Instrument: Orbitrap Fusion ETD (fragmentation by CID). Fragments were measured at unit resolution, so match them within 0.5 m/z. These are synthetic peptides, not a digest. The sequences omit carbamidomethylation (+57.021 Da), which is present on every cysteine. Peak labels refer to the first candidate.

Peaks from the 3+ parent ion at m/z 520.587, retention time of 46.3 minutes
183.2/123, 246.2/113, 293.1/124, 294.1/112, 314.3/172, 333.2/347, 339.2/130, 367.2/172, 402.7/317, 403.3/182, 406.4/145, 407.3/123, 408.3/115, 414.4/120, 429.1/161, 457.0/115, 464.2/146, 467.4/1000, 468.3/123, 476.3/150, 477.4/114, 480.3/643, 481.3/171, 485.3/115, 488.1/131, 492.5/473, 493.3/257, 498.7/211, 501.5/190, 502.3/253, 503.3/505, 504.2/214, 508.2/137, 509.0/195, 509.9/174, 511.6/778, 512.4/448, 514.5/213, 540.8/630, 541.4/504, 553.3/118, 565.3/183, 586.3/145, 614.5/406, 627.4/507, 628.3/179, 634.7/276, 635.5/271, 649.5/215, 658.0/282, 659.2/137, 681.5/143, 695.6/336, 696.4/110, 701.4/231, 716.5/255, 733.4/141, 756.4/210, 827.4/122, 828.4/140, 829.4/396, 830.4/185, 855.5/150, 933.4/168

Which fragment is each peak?
246.2 y2
333.2 y3
480.3 y4
627.4 y5
314.3 y5^2+
756.4 y6
827.4 y7
414.4 y7^2+
488.1 y8^2+
586.3 b5
733.4 b6
367.2 b6^2+
402.7 b7^2+
933.4 b8
467.4 b8^2+
540.8 b9^2+
614.5 b10^2+
658.0 b11^2+
481.3 y4 M+1
628.3 y5 M+1

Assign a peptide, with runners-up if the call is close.
HHPDVFAEFFSAR, probability 0.99